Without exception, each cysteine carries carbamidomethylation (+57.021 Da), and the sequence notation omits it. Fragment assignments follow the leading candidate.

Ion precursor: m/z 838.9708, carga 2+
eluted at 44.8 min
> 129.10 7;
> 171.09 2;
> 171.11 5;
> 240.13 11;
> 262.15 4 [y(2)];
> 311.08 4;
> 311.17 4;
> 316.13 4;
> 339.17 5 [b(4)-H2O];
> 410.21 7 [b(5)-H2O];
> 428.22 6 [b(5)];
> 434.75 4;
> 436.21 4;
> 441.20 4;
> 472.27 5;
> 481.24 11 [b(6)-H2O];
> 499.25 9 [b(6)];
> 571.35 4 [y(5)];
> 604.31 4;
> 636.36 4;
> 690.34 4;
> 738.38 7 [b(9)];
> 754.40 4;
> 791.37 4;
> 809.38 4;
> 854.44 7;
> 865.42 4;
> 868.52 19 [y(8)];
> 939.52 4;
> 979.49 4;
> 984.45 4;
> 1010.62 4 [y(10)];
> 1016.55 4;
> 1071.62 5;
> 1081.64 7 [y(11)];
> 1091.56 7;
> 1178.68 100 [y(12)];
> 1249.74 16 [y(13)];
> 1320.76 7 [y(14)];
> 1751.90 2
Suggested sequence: ASPTAAPAAAPTVVPLSR (firm, 99%)
Modified residues: none | Elemental formula: C74H125N21O23 | Precursor error: +0.8 ppm | Share of listed intensity explained: 62% | Neutral mass: 1675.927 Da | Order taken from the database: A1-T4, P11-V13, V14-L16, S17-R18

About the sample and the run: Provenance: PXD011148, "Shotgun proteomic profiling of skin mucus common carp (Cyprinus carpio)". Sample origin: Cyprinus carpio. Recorded for this sample: material: skin mucus; treatment: Ichthyophthirius multifiliis exposure by cohabitation; time: 9 days post-exposure; group: exposed 9 days. The protein sample was treated with trypsin for digestion. Recorded on TripleTOF 5600.